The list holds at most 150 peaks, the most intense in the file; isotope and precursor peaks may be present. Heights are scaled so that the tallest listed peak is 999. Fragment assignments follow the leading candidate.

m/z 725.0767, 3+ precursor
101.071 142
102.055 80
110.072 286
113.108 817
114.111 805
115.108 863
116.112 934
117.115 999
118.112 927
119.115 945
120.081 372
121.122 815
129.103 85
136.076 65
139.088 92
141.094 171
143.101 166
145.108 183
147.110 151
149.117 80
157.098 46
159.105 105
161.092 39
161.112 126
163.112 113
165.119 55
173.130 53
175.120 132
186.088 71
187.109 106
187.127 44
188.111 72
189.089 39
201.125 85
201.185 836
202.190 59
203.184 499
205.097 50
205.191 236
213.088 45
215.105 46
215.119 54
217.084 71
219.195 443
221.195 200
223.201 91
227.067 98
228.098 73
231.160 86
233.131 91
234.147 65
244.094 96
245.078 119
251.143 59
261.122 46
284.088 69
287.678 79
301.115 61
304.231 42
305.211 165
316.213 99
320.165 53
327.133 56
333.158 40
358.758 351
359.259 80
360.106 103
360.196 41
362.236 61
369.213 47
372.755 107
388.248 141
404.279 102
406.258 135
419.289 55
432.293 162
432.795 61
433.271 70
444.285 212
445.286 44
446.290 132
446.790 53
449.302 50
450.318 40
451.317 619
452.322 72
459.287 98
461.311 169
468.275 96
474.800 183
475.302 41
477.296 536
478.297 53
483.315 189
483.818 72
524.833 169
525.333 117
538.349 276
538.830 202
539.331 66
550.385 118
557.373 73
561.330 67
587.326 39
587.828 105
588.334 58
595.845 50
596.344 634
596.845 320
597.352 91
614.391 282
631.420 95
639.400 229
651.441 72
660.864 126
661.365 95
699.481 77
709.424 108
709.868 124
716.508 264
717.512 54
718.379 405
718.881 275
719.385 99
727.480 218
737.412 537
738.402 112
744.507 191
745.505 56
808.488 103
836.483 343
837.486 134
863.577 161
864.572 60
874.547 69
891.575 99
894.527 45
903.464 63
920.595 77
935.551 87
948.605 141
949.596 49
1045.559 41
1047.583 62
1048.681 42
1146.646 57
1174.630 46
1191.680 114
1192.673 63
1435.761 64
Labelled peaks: {"451.317": "y1+", "538.349": "y2+", "639.400": "y3+", "461.311": "b1+", "231.160": "b1++", "631.420": "b3+", "316.213": "b3++", "744.507": "b4+", "372.755": "b4++", "891.575": "b5+", "446.290": "b5++", "474.800": "b6++", "538.830": "b7++", "1191.680": "b8+", "596.344": "b8++", "660.864": "b9++", "1435.761": "b10+", "718.379": "b10++", "557.373": "b2-NH3+", "614.391": "b3-NH3+", "727.480": "b4-NH3+", "874.547": "b5-NH3+", "587.828": "b8-NH3++", "709.868": "b10-NH3++", "716.508": "a4+", "863.577": "a5+", "301.115": "internal GQD", "333.158": "internal FGQ", "360.106": "internal DED", "101.071": "imm(Q)", "102.055": "imm(E)", "305.211": "whole tag", "113.108": "reporter ion", "114.111": "reporter ion", "115.108": "reporter ion", "116.112": "reporter ion", "117.115": "reporter ion", "118.112": "reporter ion", "119.115": "reporter ion", "121.122": "reporter ion", "446.790": "b5++ 13C", "452.322": "y1+ 13C", "475.302": "b6++ 13C", "539.331": "b7++ 13C", "588.334": "b8-NH3++ 13C", "596.845": "b8++ 13C", "597.352": "b8++ 13C2", "661.365": "b9++ 13C", "717.512": "a4+ 13C", "718.881": "b10++ 13C", "719.385": "b10++ 13C2", "745.505": "b4+ 13C", "864.572": "a5+ 13C", "1192.673": "b8+ 13C"}
Proposed peptide: [iTRAQ8plex]-RIGIFGQDEDVTSK[iTRAQ8plex] - secure, 99%
Molecular formula: C81[13C]14H157N25[15N]2O30
Calculated mass: 2172.2000 Da
Precursor mass error: +3.8 ppm
Precursor neutral mass: 2172.208 Da

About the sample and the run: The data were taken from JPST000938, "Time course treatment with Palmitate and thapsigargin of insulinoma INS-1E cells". Sample organism: Rattus rattus. Sample conditions: material: INS-1E insulinoma cells; strain: INS-1E. Proteins were digested with trypsin. Mass spectrometer LTQ Orbitrap Velos, fragmentation HCD.